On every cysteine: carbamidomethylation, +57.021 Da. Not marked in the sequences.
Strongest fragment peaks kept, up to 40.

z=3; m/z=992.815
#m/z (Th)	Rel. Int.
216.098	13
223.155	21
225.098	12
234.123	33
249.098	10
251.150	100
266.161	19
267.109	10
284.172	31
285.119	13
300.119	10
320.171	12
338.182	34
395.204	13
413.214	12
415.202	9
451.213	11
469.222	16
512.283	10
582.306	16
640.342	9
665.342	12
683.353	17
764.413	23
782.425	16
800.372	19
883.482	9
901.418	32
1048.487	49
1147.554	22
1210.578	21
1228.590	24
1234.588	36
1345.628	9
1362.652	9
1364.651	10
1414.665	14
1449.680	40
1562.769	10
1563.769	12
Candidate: LHSMLTVTESEWLSQSVFTCQVEHK
Match confidence: very high, 99%
Also possible: -
Modifications: only the fixed ones; Matched intensity: 90%; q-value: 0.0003; Precursor neutral mass: 2975.423 Da
Fragment assignments: 216.098 int SQ | 223.155 a2 | 225.098 int HS | 249.098 int EH-H2O | 251.150 b2 | 266.161 y2-H2O | 267.109 int EH | 284.172 y2 | 320.171 b3-H2O | 338.182 b3 | 395.204 y3-H2O | 413.214 y3 | 451.213 y7²⁺ | 469.222 b4 | 512.283 y4 | 582.306 b5 | 640.342 y5 | 665.342 b6-H2O | 683.353 b6 | 764.413 b7-H2O | 782.425 b7 | 800.372 y6 | 901.418 y7 | 1048.487 y8 | 1147.554 y9 | 1210.578 b11-H2O | 1228.590 b11 | 1234.588 y10 | 1345.628 y11-NH3 | 1362.652 y11 | 1414.665 b12 | 1449.680 y12 | 1562.769 y13 | 1563.769 y13 13C

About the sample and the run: Digestion of the proteins employed trypsin. Spectra were acquired by HCD fragmentation; the instrument was Q Exactive.